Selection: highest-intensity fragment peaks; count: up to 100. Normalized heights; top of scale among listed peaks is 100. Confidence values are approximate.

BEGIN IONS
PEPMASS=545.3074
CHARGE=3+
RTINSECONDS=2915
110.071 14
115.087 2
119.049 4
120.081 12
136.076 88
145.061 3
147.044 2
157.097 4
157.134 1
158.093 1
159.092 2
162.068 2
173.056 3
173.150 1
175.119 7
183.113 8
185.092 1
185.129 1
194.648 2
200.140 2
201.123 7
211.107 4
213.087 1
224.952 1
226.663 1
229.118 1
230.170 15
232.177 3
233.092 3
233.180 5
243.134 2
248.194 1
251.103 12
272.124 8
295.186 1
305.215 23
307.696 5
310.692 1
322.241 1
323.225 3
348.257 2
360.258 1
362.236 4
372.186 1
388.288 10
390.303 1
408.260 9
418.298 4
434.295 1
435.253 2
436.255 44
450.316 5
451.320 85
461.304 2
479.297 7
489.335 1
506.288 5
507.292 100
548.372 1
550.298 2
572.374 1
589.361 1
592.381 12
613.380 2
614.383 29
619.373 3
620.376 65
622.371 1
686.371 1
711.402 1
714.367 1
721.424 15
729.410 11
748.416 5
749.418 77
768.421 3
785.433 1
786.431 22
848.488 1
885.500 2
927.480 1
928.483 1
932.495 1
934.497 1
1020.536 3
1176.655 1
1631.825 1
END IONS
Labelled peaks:
| m/z | ion |
|---|---|
| 451.320 | y1 |
| 614.383 | y2 |
| 307.696 | y2(2+) |
| 729.410 | y3 |
| 786.431 | y4 |
| 885.500 | y5 |
| 436.255 | b1 |
| 507.292 | b2 |
| 620.376 | b3 |
| 749.418 | b4 |
| 848.488 | b5 |
| 1020.536 | b7 |
| 434.295 | y1-NH3 |
| 711.402 | y3-H2O |
| 768.421 | y4-H2O |
| 408.260 | a1 |
| 479.297 | a2 |
| 592.381 | a3 |
| 721.424 | a4 |
| 145.061 | internal GD-CO |
| 157.097 | internal VG |
| 157.134 | internal AL-CO |
| 173.056 | internal GD |
| 185.129 | internal AL |
| 201.123 | internal EV-CO |
| 211.107 | internal EV-H2O |
| 229.118 | internal EV |
| 243.134 | internal LE |
| 272.124 | internal VGD |
| 136.076 | Imm-Y |
| 305.215 | cleaved tag |
Sequences that fit: {"(tmtpro)-MALEVGDYK(tmtpro)": "99%"}
Molecular formula: C61[13C]14H122N12[15N]4O21S
Intensity explained: 78%
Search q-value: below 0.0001
Measured neutral mass: 1632.900 Da

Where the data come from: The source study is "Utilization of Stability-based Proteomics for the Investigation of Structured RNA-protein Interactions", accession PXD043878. The sample material stems from Homo sapiens. Sample details: strain: LNCaP; material: nuclear lysate. Enzyme used for proteolysis: trypsin. Instrument: Orbitrap Exploris 480; fragmentation: HCD.